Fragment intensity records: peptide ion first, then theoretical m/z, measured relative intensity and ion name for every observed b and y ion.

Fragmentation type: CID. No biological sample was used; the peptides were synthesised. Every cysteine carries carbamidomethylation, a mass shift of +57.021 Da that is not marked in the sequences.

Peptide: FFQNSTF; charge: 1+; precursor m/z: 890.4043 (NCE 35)
[267.134,5] = y2,[295.144,5] = b2,[423.203,19] = b3,[468.209,6] = y4,
[537.246,38] = b4,[596.267,35] = y5,[624.278,67] = b5,[725.325,100] = b6,
[743.336,10] = y6

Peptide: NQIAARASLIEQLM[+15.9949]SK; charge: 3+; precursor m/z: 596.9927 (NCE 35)
[234.145,3] = y2,[243.109,12] = b2,[311.665,2] = y5²⁺,[327.688,2] = b6²⁺,
[356.193,9] = b3,[363.206,2] = b7²⁺,[376.186,4] = y6²⁺,[381.180,10] = y3,
[406.722,1] = b8²⁺,[427.230,5] = b4,[432.728,7] = y7²⁺,[463.264,11] = b9²⁺,
[489.270,4] = y8²⁺,[494.264,12] = y4,[498.267,5] = b5,[519.806,16] = b10²⁺,
[568.305,27] = y10²⁺,[584.328,35] = b11²⁺,[622.323,12] = y5,[646.356,5] = y11²⁺,
[648.357,9] = b12²⁺,[654.368,2] = b6,[681.874,8] = y12²⁺,[704.899,11] = b13²⁺,
[717.393,47] = y13²⁺,[725.405,3] = b7,[751.365,23] = y6,[773.935,100] = y14²⁺,
[778.417,13] = b14²⁺,[812.437,6] = b8,[821.933,8] = b15²⁺,[837.964,5] = y15²⁺,
[864.450,13] = y7,[925.521,10] = b9,[977.534,3] = y8,[1038.605,2] = b10,
[1064.566,2] = y9

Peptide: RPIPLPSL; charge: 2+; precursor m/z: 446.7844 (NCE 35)
[132.102,5] = y1,[219.134,3] = y2,[254.161,16] = b2,[316.187,84] = y3,
[337.721,11] = b6²⁺,[367.245,26] = b3,[381.237,28] = b7²⁺,[429.271,18] = y4,
[526.324,20] = y5,[577.382,100] = b5,[639.408,11] = y6,[761.467,16] = b7

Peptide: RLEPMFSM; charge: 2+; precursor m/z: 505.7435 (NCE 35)
[150.058,11] = y1,[237.090,64] = y2,[248.648,2] = b4²⁺,[270.192,4] = b2,
[384.159,19] = y3,[387.702,8] = b6²⁺,[399.235,43] = b3,[431.218,34] = b7²⁺,
[612.252,42] = y5,[627.328,30] = b5,[741.295,2] = y6,[774.397,100] = b6,
[861.429,55] = b7

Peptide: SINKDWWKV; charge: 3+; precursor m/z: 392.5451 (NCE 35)
[201.123,7] = b2,[372.687,1] = b6²⁺,[432.261,2] = y3,[488.256,100] = y7²⁺,
[544.798,3] = y8²⁺,[558.288,4] = b5

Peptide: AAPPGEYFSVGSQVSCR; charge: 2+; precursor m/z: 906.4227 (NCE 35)
[793.362,4] = y7,[833.383,1] = b8,[835.386,100] = y15²⁺,[979.463,2] = y9,
[1019.483,2] = b10,[1126.531,1] = y10

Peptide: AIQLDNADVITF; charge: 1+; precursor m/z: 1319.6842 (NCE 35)
[541.298,2] = b5,[655.341,3] = b6,[726.378,8] = b7,[779.393,2] = y7,
[841.405,10] = b8,[894.420,2] = y8,[940.473,64] = b9,[1007.504,3] = y9,
[1053.557,100] = b10,[1135.563,5] = y10,[1154.605,43] = b11

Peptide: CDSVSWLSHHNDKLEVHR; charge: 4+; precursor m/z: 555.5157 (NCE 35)
[175.119,3] = y1,[261.161,1] = y6³⁺,[276.065,12] = b2,[312.178,3] = y2,
[327.190,8] = y5²⁺,[363.097,5] = b3,[383.204,3] = y9³⁺,[391.238,8] = y6²⁺,
[403.842,1] = b10³⁺,[411.246,10] = y3,[428.890,7] = y10³⁺,[441.856,4] = b11³⁺,
[448.751,2] = y7²⁺,[457.901,10] = y11³⁺,[462.165,3] = b4,[480.198,4] = b12³⁺,
[495.595,15] = y12³⁺,[505.773,4] = y8²⁺,[522.897,5] = b13³⁺,[536.729,26] = b9²⁺,
[540.289,20] = y4,[549.197,23] = b5,[574.302,11] = y9²⁺,[586.633,80] = y14³⁺,
[603.606,2] = b15³⁺,[605.259,2] = b10²⁺,[619.655,29] = y15³⁺,[636.628,5] = b16³⁺,
[642.831,26] = y10²⁺,[648.666,100] = y16³⁺,[653.373,11] = y5,[662.280,3] = b11²⁺,
[682.315,7] = b17³⁺,[686.347,38] = y11²⁺,[687.008,16] = y17³⁺,[719.794,10] = b12²⁺,
[735.277,3] = b6,[742.889,14] = y12²⁺,[781.468,3] = y6,[783.841,5] = b13²⁺,
[835.929,3] = y13²⁺,[848.361,2] = b7,[879.445,8] = y14²⁺,[896.495,2] = y7

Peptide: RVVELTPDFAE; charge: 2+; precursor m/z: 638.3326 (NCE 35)
[219.098,7] = y2,[355.245,4] = b3,[366.166,2] = y3,[455.753,1] = b8²⁺,
[481.193,1] = y4,[484.288,4] = b4,[529.287,21] = b9²⁺,[564.806,49] = b10²⁺,
[578.246,100] = y5,[597.372,34] = b5,[679.293,33] = y6,[698.420,95] = b6,
[792.377,3] = y7,[910.499,8] = b8,[921.420,3] = y8,[1057.568,23] = b9,
[1128.605,15] = b10

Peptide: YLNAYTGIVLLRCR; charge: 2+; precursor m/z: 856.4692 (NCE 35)
[277.155,15] = b2,[335.150,35] = y2,[391.198,38] = b3,[462.235,42] = b4,
[465.289,4] = y7²⁺,[491.251,19] = y3,[493.800,19] = y8²⁺,[544.324,54] = y9²⁺,
[604.335,31] = y4,[625.298,42] = b5,[661.374,54] = y11²⁺,[689.398,27] = b12²⁺,
[717.419,38] = y5,[718.396,100] = y12²⁺,[726.346,23] = b6,[769.413,15] = b13²⁺,
[774.938,42] = y13²⁺,[783.367,77] = b7,[816.487,73] = y6,[896.451,23] = b8,
[929.571,12] = y7,[986.593,46] = y8,[995.520,19] = b9,[1087.641,54] = y9,
[1108.604,19] = b10,[1221.688,12] = b11,[1250.704,31] = y10,[1321.741,19] = y11,
[1377.789,46] = b12,[1435.784,12] = y12,[1537.820,50] = b13

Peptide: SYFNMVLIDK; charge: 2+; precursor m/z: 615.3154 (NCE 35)
[251.103,23] = b2,[262.140,17] = y2,[375.224,17] = y3,[398.171,9] = b3,
[488.308,25] = y4,[490.268,12] = y8²⁺,[512.214,5] = b4,[571.799,5] = y9²⁺,
[587.376,29] = y5,[643.254,9] = b5,[718.417,13] = y6,[742.323,10] = b6,
[832.460,35] = y7,[855.407,9] = b7,[968.491,16] = b8,[979.528,100] = y8,
[1083.518,4] = b9

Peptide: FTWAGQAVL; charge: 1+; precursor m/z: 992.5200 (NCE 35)
[430.266,1] = y4,[487.287,2] = y5,[506.240,3] = b4,[558.325,6] = y6,
[691.320,13] = b6,[744.404,46] = y7,[762.357,39] = b7,[861.425,100] = b8

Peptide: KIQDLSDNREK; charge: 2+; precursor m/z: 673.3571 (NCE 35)
[242.186,4] = b2,[370.245,3] = b3,[431.225,3] = y7²⁺,[432.257,3] = y3,
[485.272,26] = b4,[488.738,2] = y8²⁺,[535.783,3] = b9²⁺,[546.299,54] = y4,
[552.768,12] = y9²⁺,[598.356,7] = b5,[600.304,25] = b10²⁺,[609.310,100] = y10²⁺,
[661.326,7] = y5,[685.388,1] = b6,[748.358,25] = y6,[800.415,38] = b7,
[861.442,35] = y7,[914.458,2] = b8,[976.469,19] = y8,[1070.559,3] = b9,
[1104.528,13] = y9,[1199.601,2] = b10,[1217.612,6] = y10